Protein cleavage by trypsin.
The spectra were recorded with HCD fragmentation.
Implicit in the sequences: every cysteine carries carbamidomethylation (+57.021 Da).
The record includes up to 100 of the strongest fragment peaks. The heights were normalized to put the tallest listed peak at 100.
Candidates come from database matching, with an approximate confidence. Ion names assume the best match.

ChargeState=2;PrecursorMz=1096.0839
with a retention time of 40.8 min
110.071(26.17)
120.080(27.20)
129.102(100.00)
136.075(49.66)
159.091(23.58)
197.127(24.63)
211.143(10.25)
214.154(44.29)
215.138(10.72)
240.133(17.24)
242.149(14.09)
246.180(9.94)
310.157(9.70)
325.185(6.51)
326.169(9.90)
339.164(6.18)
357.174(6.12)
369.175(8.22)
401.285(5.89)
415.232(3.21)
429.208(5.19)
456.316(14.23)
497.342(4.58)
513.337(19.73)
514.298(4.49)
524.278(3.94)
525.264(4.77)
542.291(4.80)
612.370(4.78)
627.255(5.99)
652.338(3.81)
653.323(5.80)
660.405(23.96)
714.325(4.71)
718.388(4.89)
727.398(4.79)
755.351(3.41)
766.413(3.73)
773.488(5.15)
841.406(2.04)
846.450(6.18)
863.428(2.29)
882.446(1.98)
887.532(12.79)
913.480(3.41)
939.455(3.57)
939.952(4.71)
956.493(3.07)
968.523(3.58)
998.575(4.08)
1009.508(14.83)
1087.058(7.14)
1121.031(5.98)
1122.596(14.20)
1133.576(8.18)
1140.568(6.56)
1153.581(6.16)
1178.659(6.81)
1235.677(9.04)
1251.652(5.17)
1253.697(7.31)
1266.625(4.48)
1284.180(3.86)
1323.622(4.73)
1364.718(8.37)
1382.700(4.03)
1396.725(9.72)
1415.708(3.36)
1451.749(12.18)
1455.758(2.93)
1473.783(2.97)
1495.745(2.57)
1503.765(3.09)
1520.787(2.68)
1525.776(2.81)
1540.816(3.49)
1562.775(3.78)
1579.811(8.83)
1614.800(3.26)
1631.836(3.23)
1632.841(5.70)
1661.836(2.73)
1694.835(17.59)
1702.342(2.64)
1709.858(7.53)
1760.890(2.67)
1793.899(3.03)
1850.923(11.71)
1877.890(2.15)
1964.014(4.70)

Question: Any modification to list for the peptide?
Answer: No, nothing to report.

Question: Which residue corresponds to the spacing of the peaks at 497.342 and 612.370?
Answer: The spacing of 115.028 matches aspartate (D), whose residue mass is 115.027.

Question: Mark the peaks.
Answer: 401.285 is y3, 718.388 is y6, 846.450 is y7, 1009.508 is y8, 1122.596 is y9, 1235.677 is y10, 1364.718 is y11, 1451.749 is y12, 1579.811 is y13, 1694.835 is y14, 1793.899 is y15, 1850.923 is y16, 1964.014 is y17, 497.342 is b5, 612.370 is b6, 956.493 is b9, 1473.783 is b13, 1562.775 is y13-NH3, 211.143 is b2-NH3, 136.075 is Imm-Y

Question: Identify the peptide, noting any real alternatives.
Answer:
1. KVLGVDQSEILYQAMDIIR (prob. 0.99)

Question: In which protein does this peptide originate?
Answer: Protein arginine N-methyltransferase 3 (PRMT3, O60678), residues 280 to 298.

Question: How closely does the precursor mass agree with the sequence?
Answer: The calculated m/z equals 1096.0932; accordingly, the error equals -8.5 ppm.